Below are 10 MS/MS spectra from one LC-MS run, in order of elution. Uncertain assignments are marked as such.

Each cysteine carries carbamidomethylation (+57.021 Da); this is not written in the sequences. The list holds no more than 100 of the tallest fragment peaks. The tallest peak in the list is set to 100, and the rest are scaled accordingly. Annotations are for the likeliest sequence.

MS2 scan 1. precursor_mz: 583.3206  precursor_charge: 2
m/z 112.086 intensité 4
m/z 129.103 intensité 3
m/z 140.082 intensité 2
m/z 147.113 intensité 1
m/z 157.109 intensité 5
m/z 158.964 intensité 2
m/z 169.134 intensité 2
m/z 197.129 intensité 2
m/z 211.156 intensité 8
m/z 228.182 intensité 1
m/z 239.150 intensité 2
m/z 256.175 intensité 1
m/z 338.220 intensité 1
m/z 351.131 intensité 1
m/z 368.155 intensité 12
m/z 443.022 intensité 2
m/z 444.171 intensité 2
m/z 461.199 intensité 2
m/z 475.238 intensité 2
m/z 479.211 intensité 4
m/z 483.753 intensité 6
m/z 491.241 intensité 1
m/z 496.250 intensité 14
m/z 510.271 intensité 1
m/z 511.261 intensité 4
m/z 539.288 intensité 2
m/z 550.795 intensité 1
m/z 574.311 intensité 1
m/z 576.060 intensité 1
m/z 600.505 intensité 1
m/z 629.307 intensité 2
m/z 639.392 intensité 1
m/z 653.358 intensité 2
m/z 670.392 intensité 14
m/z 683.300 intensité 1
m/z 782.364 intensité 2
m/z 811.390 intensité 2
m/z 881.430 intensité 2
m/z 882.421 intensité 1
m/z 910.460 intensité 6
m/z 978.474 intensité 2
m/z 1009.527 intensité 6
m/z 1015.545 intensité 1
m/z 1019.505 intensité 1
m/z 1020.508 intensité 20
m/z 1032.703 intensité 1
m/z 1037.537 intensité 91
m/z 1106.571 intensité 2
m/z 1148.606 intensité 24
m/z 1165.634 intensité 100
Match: unknown
Neutral mass: 1164.627 Da

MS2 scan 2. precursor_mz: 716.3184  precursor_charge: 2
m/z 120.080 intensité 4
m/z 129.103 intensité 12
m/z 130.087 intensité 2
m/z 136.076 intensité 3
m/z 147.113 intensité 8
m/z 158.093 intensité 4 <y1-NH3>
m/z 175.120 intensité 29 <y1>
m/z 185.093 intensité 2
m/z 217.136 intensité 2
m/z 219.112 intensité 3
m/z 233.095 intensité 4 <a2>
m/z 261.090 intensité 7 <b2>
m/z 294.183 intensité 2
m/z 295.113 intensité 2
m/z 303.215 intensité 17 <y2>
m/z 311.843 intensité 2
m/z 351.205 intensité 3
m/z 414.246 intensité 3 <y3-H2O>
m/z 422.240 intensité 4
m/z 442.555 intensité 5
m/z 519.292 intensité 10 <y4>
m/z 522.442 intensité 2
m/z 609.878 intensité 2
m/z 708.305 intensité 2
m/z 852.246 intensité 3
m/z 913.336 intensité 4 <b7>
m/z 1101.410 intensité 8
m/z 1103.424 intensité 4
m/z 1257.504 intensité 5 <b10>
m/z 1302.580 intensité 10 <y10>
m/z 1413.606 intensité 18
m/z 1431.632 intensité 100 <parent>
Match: EMILCEDSEKR with a sodium ion in place of a proton (+21.982 Da) (unlocalised) (fairly high, 90%)
Neutral mass: 1430.622 Da

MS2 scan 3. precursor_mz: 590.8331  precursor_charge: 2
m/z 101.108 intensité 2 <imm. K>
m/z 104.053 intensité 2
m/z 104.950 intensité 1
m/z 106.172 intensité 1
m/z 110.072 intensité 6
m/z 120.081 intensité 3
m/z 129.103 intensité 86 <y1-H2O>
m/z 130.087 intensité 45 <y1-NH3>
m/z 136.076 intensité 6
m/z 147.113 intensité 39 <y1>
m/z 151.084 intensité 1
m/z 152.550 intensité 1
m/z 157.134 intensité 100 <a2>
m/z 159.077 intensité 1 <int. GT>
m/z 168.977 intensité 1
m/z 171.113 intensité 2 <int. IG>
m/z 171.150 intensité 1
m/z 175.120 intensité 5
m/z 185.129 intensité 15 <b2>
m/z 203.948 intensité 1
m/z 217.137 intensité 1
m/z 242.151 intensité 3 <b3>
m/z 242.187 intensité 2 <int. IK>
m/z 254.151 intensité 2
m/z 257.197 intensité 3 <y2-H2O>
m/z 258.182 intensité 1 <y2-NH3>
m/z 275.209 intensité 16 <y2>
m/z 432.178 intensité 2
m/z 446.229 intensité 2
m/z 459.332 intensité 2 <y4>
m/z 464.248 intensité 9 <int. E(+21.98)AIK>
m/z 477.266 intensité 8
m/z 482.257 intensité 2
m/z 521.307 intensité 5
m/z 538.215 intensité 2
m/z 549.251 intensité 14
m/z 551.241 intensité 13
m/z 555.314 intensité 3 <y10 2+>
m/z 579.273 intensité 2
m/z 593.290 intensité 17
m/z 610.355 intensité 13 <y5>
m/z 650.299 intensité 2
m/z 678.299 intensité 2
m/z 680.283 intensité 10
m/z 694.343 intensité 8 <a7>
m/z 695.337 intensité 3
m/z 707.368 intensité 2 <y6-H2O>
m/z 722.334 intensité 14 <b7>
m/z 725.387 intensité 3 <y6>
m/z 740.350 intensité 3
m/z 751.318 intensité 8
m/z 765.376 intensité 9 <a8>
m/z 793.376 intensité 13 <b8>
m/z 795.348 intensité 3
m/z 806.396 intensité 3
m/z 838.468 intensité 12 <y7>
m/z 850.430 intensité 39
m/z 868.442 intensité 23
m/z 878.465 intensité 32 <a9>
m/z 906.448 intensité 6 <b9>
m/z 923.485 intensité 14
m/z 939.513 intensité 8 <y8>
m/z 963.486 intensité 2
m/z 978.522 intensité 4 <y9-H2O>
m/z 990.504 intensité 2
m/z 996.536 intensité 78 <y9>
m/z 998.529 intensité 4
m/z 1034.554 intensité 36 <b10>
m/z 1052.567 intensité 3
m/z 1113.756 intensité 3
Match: AIGTLDEAIKK + a sodium ion in place of a proton (+21.982 Da) (site open) (very low, 35%); alternatively AIGTIDEAIKK and a sodium ion in place of a proton (+21.982 Da), position not fixed by the fragments (very low, 35%); alternatively AIGTLDEALKK and a sodium ion in place of a proton (+21.982 Da), position not fixed by the fragments (very low, 10%)
The sequence fits with Ile and with Leu.
Neutral mass: 1179.652 Da

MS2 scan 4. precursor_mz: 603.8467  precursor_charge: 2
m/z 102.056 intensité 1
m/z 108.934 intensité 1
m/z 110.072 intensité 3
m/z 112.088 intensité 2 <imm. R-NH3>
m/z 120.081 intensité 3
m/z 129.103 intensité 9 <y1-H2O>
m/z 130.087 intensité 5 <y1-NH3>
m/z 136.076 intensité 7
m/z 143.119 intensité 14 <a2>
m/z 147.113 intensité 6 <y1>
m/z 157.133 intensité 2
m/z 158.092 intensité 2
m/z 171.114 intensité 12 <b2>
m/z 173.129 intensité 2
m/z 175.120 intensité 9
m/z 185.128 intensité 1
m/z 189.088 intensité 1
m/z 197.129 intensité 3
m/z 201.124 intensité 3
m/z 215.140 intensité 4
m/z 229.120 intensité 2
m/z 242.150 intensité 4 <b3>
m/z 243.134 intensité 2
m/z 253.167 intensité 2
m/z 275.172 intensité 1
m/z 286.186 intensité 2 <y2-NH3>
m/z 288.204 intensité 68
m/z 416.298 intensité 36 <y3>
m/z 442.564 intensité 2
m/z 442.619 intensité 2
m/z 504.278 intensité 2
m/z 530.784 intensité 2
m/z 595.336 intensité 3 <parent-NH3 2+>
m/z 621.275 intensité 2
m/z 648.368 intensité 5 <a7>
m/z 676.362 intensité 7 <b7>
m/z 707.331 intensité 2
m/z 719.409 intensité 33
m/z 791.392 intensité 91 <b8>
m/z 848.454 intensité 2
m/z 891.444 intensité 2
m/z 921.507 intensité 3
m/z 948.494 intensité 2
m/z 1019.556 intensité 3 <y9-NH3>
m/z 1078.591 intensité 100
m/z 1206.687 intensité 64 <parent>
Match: AVAIAVEDIRK plus a sodium ion in place of a proton (+21.982 Da), site not determined (fairly high, 90%)
Protein: Chaperonin GroEL (groL, A0A0B7GQ81)
Neutral mass: 1205.679 Da

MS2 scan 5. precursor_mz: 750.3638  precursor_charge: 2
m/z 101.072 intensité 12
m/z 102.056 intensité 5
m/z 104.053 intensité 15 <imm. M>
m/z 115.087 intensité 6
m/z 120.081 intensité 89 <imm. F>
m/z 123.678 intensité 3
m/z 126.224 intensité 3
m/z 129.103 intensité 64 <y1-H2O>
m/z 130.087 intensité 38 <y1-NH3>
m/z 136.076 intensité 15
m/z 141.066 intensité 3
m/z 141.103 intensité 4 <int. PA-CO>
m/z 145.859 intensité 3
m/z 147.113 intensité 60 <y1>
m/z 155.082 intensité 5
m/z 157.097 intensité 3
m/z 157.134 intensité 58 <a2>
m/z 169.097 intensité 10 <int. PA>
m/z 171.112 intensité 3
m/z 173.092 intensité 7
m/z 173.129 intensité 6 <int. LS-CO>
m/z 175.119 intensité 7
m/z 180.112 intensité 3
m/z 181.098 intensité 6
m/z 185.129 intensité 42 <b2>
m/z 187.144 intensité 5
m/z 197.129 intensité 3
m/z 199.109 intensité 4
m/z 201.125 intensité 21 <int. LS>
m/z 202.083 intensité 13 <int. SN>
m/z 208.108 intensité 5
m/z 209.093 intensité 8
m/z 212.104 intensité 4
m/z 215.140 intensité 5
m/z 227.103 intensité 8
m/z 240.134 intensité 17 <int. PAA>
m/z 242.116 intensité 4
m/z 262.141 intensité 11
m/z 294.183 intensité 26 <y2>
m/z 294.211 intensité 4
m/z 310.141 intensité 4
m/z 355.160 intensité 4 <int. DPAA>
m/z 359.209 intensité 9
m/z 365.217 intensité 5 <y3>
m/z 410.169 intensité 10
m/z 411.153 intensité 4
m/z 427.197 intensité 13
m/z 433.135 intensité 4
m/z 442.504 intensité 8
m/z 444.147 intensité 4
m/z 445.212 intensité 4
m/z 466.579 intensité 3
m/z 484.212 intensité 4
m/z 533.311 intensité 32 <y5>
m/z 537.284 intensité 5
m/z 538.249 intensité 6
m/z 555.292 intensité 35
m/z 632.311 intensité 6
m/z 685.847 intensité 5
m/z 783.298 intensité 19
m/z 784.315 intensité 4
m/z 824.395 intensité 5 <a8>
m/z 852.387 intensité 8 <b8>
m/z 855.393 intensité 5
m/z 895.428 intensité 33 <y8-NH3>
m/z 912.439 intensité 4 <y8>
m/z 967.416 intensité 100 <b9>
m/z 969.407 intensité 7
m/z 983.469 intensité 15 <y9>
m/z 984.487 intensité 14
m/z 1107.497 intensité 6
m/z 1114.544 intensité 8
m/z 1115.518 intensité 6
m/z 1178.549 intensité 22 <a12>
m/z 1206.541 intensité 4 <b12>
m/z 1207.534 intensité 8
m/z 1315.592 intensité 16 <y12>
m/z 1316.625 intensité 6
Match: ALSNMAIEDPAAFK, carrying a sodium ion in place of a proton (+21.982 Da) at an undetermined site (fairly high, 90%)
Neutral mass: 1498.713 Da

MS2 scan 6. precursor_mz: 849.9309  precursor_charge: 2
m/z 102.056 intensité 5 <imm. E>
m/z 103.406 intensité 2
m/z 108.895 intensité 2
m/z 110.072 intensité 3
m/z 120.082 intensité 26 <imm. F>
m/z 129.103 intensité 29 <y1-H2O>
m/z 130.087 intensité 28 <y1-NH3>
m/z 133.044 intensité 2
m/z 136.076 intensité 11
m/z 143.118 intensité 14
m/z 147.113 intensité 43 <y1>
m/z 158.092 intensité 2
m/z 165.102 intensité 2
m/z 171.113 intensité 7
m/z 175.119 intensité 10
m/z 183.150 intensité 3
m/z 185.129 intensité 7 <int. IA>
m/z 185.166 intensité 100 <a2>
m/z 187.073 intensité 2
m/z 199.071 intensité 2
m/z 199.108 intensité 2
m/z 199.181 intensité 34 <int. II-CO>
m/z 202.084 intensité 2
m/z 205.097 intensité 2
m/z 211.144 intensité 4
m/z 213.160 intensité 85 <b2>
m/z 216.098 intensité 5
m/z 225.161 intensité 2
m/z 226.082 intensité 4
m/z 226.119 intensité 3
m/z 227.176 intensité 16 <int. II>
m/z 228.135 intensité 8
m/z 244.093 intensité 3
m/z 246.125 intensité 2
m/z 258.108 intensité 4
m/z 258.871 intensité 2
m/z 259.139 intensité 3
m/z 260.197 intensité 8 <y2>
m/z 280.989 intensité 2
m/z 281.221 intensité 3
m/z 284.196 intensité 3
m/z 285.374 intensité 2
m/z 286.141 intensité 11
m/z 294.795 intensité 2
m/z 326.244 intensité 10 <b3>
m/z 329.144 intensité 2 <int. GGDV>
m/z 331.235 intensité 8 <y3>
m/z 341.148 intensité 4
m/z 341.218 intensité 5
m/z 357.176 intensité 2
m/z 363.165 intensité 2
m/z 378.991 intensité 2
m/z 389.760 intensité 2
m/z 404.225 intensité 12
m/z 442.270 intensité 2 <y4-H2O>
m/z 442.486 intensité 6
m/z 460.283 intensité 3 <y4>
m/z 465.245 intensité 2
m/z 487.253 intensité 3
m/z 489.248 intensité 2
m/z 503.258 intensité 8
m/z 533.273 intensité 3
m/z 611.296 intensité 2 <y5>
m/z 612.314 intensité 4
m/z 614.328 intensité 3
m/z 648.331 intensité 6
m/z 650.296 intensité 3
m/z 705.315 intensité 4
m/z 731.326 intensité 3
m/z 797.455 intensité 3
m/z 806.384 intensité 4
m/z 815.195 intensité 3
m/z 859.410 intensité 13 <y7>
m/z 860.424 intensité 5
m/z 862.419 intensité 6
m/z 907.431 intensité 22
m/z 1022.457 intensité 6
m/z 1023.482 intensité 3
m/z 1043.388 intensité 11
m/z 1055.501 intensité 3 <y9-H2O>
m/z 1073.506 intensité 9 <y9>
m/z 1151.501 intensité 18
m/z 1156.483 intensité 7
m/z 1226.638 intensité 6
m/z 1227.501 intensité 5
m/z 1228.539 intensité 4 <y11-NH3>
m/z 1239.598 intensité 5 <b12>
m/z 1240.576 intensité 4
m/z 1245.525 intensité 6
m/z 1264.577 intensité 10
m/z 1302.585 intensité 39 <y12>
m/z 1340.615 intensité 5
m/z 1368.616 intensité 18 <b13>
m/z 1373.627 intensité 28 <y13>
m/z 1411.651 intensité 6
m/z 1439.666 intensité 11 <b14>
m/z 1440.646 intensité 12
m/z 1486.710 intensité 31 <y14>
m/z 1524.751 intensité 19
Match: VIIAGGDVDTFEEAIK with a sodium ion in place of a proton (+21.982 Da); the site is not settled (fairly high, 90%)
Protein: NAD(P)-dependent alcohol dehydrogenase (adh, A0A0B7H1Q9)
Neutral mass: 1697.847 Da

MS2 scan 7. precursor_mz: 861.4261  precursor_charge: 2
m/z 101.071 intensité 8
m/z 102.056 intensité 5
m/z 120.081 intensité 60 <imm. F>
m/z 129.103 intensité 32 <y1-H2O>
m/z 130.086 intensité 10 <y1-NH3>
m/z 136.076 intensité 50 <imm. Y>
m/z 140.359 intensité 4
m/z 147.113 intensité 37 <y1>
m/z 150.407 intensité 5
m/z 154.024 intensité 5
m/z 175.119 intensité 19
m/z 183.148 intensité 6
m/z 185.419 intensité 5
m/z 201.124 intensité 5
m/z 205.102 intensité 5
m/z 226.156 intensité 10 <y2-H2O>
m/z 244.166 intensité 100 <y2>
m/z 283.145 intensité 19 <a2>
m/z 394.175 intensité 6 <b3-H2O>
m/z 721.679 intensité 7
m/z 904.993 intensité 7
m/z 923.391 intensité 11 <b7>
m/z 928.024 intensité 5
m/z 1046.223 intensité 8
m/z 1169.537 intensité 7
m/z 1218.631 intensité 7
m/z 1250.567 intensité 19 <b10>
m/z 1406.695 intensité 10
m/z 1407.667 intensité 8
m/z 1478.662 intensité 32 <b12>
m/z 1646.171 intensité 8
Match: FYTFINDIVDLDPK with a sodium ion in place of a proton (+21.982 Da) (unlocalised) (low, 40%)
Neutral mass: 1720.838 Da

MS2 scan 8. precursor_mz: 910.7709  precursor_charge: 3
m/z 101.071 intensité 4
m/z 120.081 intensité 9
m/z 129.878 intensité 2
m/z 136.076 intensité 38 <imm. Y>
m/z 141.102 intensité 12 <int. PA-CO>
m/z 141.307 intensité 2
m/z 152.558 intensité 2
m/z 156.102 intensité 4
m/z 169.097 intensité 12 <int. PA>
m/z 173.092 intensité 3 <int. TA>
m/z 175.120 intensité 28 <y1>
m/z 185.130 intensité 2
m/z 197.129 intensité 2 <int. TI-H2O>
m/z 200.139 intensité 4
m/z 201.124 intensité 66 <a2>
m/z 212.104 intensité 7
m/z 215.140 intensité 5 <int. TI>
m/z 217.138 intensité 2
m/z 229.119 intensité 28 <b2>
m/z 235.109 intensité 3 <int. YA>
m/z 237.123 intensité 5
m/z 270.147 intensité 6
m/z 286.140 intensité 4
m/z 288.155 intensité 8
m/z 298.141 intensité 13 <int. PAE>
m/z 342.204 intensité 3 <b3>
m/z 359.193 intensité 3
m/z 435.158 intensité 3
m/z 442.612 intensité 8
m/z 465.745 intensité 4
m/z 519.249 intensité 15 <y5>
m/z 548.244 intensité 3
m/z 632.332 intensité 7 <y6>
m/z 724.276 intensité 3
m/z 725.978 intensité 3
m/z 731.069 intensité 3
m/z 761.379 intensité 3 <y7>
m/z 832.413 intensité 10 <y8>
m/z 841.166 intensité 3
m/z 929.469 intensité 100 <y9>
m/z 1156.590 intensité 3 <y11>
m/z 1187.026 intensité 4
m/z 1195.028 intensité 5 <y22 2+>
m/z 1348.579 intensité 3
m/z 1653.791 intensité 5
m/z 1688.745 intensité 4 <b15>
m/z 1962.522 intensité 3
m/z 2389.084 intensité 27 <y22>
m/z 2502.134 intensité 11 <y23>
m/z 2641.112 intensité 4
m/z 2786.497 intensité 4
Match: DIIGDETICSITYANLPAELTAGDR and a sodium ion in place of a proton (+21.982 Da), position not fixed by the fragments (low, 40%)
Neutral mass: 2729.291 Da

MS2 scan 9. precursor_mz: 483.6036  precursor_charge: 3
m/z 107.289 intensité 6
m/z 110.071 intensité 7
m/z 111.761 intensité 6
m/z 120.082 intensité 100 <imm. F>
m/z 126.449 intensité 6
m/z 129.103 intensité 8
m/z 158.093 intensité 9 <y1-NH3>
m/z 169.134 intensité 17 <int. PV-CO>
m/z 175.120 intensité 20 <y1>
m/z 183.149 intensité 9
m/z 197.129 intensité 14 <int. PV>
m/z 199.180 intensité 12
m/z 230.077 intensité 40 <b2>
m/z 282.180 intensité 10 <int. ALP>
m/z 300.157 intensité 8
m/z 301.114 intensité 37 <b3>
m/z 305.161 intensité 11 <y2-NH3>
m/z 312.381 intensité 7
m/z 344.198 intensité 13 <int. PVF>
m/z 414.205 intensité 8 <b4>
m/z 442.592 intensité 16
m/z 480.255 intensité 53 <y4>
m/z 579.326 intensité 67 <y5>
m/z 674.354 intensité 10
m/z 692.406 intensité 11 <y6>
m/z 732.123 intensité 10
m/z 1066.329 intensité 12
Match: N(+0.98)NALPVFIVGTFR (medium, 65%); alternatively NN(+0.98)ALPVFIVGTFR (very low, 35%)
Too few site-determining ions to place the modification firmly.
Neutral mass: 1447.789 Da

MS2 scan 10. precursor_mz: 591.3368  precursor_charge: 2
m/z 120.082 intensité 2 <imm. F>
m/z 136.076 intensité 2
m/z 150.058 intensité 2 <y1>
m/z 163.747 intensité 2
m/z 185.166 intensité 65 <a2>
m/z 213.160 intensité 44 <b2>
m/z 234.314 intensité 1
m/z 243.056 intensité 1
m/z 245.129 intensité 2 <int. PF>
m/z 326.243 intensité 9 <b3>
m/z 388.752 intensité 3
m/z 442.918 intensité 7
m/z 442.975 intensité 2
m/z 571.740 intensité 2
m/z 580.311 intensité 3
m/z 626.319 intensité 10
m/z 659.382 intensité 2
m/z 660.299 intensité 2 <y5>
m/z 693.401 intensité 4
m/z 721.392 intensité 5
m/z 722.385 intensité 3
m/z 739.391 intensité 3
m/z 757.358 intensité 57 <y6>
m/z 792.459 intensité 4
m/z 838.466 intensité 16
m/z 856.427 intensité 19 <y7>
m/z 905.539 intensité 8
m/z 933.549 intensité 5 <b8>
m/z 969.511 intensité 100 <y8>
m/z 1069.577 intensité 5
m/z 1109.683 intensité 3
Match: LVLVPFLEVM and a sodium ion in place of a proton (+21.982 Da), position not fixed by the fragments (fairly high, 90%)
Neutral mass: 1180.659 Da

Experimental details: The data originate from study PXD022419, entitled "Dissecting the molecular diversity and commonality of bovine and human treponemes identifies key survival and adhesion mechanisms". Recorded for this sample: material: cell pellet. Digested with trypsin. Recorded on Q Exactive.